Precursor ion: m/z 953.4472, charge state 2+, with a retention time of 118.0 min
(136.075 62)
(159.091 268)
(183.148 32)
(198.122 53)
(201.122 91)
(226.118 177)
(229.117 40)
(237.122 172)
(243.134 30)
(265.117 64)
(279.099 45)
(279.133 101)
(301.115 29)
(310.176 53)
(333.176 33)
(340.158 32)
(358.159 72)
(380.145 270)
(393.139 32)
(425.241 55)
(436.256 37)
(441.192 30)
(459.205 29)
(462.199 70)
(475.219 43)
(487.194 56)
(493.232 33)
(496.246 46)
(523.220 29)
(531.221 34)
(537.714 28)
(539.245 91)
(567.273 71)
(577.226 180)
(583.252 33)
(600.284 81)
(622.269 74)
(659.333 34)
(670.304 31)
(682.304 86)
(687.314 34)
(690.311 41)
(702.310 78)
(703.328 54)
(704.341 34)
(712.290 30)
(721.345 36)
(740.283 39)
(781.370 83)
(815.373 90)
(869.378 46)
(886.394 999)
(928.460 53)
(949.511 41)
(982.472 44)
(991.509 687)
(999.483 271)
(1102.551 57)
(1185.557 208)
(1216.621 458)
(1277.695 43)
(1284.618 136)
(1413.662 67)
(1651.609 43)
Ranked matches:
- TYDIEVWLPSYNDYK | 50%
- TYDLEVWLPSYNDYK | 50%
Precursor neutral mass: 1904.880 Da
Ions assigned for the leading candidate:
310.176,y2 +YK
539.245,y4 +ND
702.310,y5 +Y
886.394,y7 +PS
999.483,y8 +L
1185.557,y9 +W
1284.618,y10 +V
1413.662,y11 +E
265.117,b2 +TY
380.145,b3 +D
493.232,b4 +I
622.269,b5 +E
721.345,b6 +V
869.378,y7-NH3
475.219,b4-H2O
703.328,b6-H2O
237.122,a2
243.134,int IE
279.099,int YD
358.159,int DIE
393.139,int YND
462.199,int PSYN
577.226,int PSYND
740.283,int PSYNDY
136.075,imm. Y
159.091,imm. W
Likely interfering peptide: EVPQNM(+15.99)LSQLADGGWPQPIVDAYGEK, 3+, precursor 953.46. Ions: b2 229.117, y3 333.176, y5 567.273, y6 682.304, y7 781.370, y9 991.509, y11 1216.621

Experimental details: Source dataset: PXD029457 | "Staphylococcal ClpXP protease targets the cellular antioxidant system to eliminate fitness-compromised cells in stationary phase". The sample analysed here came from Staphylococcus aureus. The proteins were cleaved with trypsin. What were the spectra measured on? Orbitrap Fusion Lumos.